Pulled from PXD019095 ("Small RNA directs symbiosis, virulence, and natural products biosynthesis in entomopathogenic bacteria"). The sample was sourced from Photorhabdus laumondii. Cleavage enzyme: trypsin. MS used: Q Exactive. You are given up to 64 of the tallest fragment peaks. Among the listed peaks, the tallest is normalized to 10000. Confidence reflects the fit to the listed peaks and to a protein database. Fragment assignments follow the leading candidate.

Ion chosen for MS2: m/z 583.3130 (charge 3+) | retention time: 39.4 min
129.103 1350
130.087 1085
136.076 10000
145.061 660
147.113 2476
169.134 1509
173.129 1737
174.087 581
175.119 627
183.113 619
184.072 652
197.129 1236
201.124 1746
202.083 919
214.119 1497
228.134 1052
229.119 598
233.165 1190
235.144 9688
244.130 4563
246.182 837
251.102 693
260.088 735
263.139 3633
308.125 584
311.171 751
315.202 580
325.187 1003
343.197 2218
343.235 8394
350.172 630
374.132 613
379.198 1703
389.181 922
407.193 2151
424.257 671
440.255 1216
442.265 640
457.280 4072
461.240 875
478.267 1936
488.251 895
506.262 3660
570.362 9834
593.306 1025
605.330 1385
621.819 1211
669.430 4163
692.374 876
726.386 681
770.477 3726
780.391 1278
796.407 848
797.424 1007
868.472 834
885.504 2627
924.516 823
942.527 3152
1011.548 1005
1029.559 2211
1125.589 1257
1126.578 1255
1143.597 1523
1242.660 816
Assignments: {"147.113": "y1+ +K", "246.182": "y2+ +V", "343.235": "y3+ +P", "457.280": "y4+ +N", "570.362": "y5+ +L", "669.430": "y6+ +V", "770.477": "y7+ +T", "885.504": "y8+ +D", "942.527": "y9+ +G", "1029.559": "y10+ +S", "1143.597": "y11+ +N", "1242.660": "y12+ +V", "263.139": "b2+ +VY", "350.172": "b3+ +S", "407.193": "b4+ +G", "506.262": "b5+ +V", "605.330": "b6+ +V", "129.103": "y1-H2O+", "130.087": "y1-NH3+", "440.255": "y4-NH3+", "868.472": "y8-NH3+", "924.516": "y9-H2O+", "1011.548": "y10-H2O+", "1125.589": "y11-H2O+", "1126.578": "y11-NH3+", "389.181": "b4-H2O+", "488.251": "b5-H2O+", "235.144": "a2+", "379.198": "a4+", "478.267": "a5+", "145.061": "int(SG)", "169.134": "int(PV-CO)", "173.129": "int(TV-CO)", "174.087": "int(NS-CO)", "183.113": "int(TV-H2O)", "184.072": "int(NS-H2O)", "197.129": "int(PV)", "201.124": "int(TV)", "202.083": "int(NS)", "214.119": "int(VN)", "228.134": "int(LN)", "244.130": "int(SGV)", "251.102": "int(YS)", "260.088": "int(SGD)", "308.125": "int(YSG)", "311.171": "int(NPV)", "325.187": "int(LNP)", "343.197": "int(SGVV)", "374.132": "int(NSGD)", "424.257": "int(VLNP)", "136.076": "Y immonium"}
Sequence: VYSGVVNSGDTVLNPVK
How sure: confident
Alternative assignments: none close
Calculated monoisotopic mass: 1746.9152 Da; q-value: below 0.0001; Taxon: Photorhabdus laumondii; Observed mass: 1746.917 Da; Order not fixed by the main ion series: V1-Y2